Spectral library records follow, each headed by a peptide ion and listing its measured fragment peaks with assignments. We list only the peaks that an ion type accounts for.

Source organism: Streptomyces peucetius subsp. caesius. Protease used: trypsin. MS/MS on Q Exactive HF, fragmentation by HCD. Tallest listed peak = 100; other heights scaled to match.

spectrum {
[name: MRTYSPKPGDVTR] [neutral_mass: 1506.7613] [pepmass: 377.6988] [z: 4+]
104.053 ... 9 M immonium,
112.087 ... 7 R-17 immonium,
136.076 ... 100 Y immonium,
158.093 ... 8 y1-17,
175.119 ... 40 y1,
226.155 ... 26 PK internal,
270.109 ... 16 PGD internal,
271.122 ... 15 b2-17,
276.166 ... 40 y2,
288.149 ... 10 b2,
322.672 ... 6 y6(2+),
361.201 ... 8 a3,
375.235 ... 25 y3,
389.199 ... 13 b3,
524.264 ... 12 a4,
547.283 ... 11 y5,
552.260 ... 15 b4,
626.326 ... 6 y6-18,
639.291 ... 6 b5,
644.336 ... 92 y6,
864.440 ... 6 b7
}
P(correct): 99%